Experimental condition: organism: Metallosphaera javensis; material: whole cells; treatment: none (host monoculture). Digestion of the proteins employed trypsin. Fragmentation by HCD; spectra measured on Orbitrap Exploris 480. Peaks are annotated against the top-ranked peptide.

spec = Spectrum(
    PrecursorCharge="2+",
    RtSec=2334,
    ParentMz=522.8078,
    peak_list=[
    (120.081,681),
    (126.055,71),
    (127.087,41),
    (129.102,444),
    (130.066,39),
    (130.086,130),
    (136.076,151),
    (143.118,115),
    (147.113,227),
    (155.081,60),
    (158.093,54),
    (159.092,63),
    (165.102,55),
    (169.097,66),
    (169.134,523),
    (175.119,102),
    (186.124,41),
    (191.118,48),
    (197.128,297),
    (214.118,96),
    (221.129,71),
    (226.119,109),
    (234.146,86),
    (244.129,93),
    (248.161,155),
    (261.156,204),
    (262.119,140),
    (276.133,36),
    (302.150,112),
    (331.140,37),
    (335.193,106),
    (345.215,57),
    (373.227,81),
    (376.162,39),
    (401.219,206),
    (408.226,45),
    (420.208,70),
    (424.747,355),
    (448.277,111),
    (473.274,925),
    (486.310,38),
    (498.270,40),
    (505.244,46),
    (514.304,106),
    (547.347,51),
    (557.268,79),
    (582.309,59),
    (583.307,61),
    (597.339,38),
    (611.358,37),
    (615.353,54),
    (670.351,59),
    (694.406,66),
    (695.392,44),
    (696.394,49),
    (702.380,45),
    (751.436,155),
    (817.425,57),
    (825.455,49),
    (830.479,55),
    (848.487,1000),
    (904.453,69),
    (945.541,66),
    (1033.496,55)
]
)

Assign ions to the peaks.
y1 at 147.11, y2 at 234.15, y3 at 335.19, y4 at 448.28, y5 at 547.35, y7 at 751.44, y8 at 848.49, y8(2+) at 424.75, y9 at 945.54, y9(2+) at 473.27, b2 at 197.13, b5 at 498.27, b6 at 597.34, y1-H2O at 129.10, y1-NH3 at 130.09, y8-H2O at 830.48, a2 at 169.13, int. PG-CO at 127.09, int. PG at 155.08, int. PGF at 302.15, int. PGFV at 401.22, int. PGFVI at 514.30, int. PPGFVI at 611.36, int. PGFVIT at 615.35, F immonium at 120.08

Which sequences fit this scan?
1. VPPGFVITSK, almost certain

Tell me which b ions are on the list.
b2, b5 and b6.